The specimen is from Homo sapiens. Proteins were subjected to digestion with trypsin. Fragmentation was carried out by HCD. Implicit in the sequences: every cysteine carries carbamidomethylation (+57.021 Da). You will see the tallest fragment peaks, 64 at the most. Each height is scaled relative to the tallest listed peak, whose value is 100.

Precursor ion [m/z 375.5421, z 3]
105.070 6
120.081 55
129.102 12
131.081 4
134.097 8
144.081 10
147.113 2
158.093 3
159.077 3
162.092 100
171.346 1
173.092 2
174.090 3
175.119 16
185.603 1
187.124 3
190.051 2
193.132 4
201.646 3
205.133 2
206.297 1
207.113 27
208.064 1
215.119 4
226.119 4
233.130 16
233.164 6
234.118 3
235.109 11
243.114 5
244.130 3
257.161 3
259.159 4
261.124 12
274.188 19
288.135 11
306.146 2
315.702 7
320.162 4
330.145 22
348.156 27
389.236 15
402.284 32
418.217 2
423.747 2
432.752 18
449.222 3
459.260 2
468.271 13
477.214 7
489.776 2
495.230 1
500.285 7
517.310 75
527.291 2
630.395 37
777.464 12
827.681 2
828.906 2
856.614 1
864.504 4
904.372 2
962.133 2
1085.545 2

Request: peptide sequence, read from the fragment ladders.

Precursor neutral mass is 1123.604 Da (m/z 375.5421, charge state 3+).

y series, read from the C-terminus, beginning at water plus a proton (19.018):
y1 175.119: +156.101 = R
y2 274.188: +99.069 = V
y3 402.284: +128.096 = K
y4 517.310: +115.026 = D
y5 630.395: +113.085 = L/I
y6 777.464: +147.069 = F
y7 864.504: +87.040 = S
Remainder from the last y ion to MH+: 260.11 = a gap (could be L/I + M(+15.99), or P + Y, in either order)

The b-ion series, read from the N-terminus, with a start of 1.007 (one proton):
b2 261.124: +260.117 = a gap (could be L/I + M(+15.99), or P + Y, in either order)
b3 348.156: +87.032 = S
b4 495.230: +147.074 = F

Putting the steps together: [gap 260.117]SFLDKVR. This is not a full sequence. L is written for L/I.

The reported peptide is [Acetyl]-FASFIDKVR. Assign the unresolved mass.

- [Acetyl]-FA: calculated 260.116, observed 260.117
The whole peptide comes to 1123.603 Da, against 1123.604 measured.

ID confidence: 99%
Assigned peaks: 120.081 (F immonium), 131.081 (AS-CO internal), 158.093 (y1-NH3), 159.077 (AS internal), 162.092 (a1), 175.119 (y1), 193.132 (y3-NH3^2), 201.646 (y3^2), 207.113 (SF-CO internal), 233.130 (a2), 235.109 (SF internal), 243.114 (b2-H2O), 244.130 (DK internal), 257.161 (y2-NH3), 259.159 (y4^2), 261.124 (b2), 274.188 (y2), 288.135 (ASF-H2O internal), 306.146 (ASF internal), 315.702 (y5^2), 320.162 (a3), 330.145 (b3-H2O), 348.156 (b3), 389.236 (y6^2), 402.284 (y3), 423.747 (y7-H2O^2), 432.752 (y7^2), 459.260 (y8-H2O^2), 468.271 (y8^2), 477.214 (b4-H2O), 495.230 (b4), 500.285 (y4-NH3), 517.310 (y4), 630.395 (y5), 777.464 (y6), 864.504 (y7)